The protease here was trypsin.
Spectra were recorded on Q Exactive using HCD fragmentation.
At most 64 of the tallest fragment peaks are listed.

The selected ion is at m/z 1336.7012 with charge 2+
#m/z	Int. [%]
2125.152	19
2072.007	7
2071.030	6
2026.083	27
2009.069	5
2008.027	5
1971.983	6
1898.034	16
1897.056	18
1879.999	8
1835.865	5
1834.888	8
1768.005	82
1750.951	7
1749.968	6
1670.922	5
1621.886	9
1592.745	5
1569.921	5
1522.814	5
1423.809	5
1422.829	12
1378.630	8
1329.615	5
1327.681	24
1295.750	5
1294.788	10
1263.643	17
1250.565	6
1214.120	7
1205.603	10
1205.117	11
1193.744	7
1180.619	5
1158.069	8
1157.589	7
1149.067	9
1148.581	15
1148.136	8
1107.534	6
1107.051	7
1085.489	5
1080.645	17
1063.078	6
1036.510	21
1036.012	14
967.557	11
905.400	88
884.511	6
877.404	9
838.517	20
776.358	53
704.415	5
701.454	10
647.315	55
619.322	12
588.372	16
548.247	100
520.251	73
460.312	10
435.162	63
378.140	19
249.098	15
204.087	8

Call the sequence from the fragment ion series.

From precursor m/z 1336.7012 and charge 2+, the neutral mass comes to 2671.388 Da.

In the y series, reading runs from the C-terminus and begins at water plus a proton (19.018):
y? 460.312: +441.294 = residues not identified by this step
y? 588.372: +128.060 = Q
y? 701.454: +113.082 = L/I
y? 838.517: +137.063 = H
y? 967.557: +129.040 = E
y? 1080.645: +113.088 = L/I
y? 1193.744: +113.099 = L/I
y? 1294.788: +101.044 = T
y? 1422.829: +128.041 = Q
y? 1768.005: +345.176 = residues not identified by this step
y? 1897.056: +129.051 = E
y? 2026.083: +129.027 = E
y? 2125.152: +99.069 = V
Remainder from the last y ion to MH+: 547.24 = residues not identified by this step

b series, N-terminal residue first, counted from a proton (1.007):
b2 249.098: +248.091 = maybe M(+15.99) + T; order not shown
b3 378.140: +129.042 = E
b4 435.162: +57.022 = G
b5 548.247: +113.085 = L/I
b6 647.315: +99.068 = V
b7 776.358: +129.043 = E
b8 905.400: +129.042 = E
b? 1250.565: +345.165 = residues not identified by this step
b? 1378.630: +128.065 = Q
b? 1592.745: +214.115 = maybe D + V, or L/I + T; order not shown
b? 1834.888: +242.143 = maybe E + L/I, or K + N; order not shown

Partial sequence: [gap 248.091]EGLVEE[gap 345.165]QTLLEHLQ[gap 441.294]. L = Leu or Ile.

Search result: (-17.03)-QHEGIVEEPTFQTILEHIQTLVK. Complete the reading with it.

The gap of 248.091 is (-17.03)-QH, calculated 248.091.
The gap of 345.165 is PTF, calculated 345.169.
The gap of 441.294 is TLVK, calculated 441.295.
Total: 2671.386 Da calculated, 2671.388 Da from the precursor.

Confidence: high
Matched peaks:
y4	460.312
y5	588.372
y6	701.454
y7	838.517
y8	967.557
y9	1080.645
y10	1193.744
y11	1294.788
y12	1422.829
y13	1569.921
y15	1768.005
y15^2	884.511
y16	1897.056
y17	2026.083
y18	2125.152
y18^2	1063.078
y20^2	1148.136
b2	249.098
b3	378.140
b4	435.162
b5	548.247
b6	647.315
b7	776.358
b8	905.400
b11	1250.565
b12	1378.630
b14	1592.745
b16	1834.888
b19^2	1107.051
b20^2	1157.589
b21^2	1214.120
b22^2	1263.643
y15-H2O	1749.968
y15-NH3	1750.951
y16-NH3	1879.999
y17-NH3	2009.069
b10-H2O	1085.489
b20-H2O^2	1148.581
b20-NH3^2	1149.067
b21-H2O^2	1205.117
b21-NH3^2	1205.603
a5	520.251
a6	619.322
a8	877.404
prec-H2O^2	1327.681